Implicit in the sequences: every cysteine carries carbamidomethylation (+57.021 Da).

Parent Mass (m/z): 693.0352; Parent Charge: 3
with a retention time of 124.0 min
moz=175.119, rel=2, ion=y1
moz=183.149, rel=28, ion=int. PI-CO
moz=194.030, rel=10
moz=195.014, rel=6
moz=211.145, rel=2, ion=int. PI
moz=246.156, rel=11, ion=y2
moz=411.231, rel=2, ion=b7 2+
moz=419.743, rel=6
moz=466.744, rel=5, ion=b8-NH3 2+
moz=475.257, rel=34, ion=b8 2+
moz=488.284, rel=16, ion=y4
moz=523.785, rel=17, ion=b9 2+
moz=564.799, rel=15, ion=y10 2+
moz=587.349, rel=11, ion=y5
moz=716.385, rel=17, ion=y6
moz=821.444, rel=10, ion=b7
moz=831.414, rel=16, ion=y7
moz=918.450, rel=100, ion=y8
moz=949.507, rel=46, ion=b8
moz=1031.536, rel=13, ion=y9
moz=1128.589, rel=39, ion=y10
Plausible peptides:
#1 KLHELAEQPISDEVLEAR 99%
Formula: C90H149N25O31 | Mass error: -0.7 ppm | Backbone bonds with an ion: 10 of 17 | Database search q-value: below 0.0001 | Protein match: Thiamine triphosphatase (ygiF, Q88CJ4) | Protein's organism: Pseudomonas putida | Neutral mass: 2076.084 Da | Order taken from the database: K1-E7, L15-E16

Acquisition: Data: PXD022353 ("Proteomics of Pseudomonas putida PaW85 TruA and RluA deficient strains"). The sample was sourced from Pseudomonas putida KT2440. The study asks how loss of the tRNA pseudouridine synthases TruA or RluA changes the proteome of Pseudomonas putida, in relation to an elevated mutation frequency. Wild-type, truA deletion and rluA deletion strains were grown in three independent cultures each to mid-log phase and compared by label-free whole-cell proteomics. Conditions of this sample: strain: PaW85 (KT2440 isogenic); material: whole cells; genotype: rluA deletion; medium: M9 glucose + casamino acids; time: mid-log phase. The digestion used trypsin. Acquisition instrument: LTQ Orbitrap XL.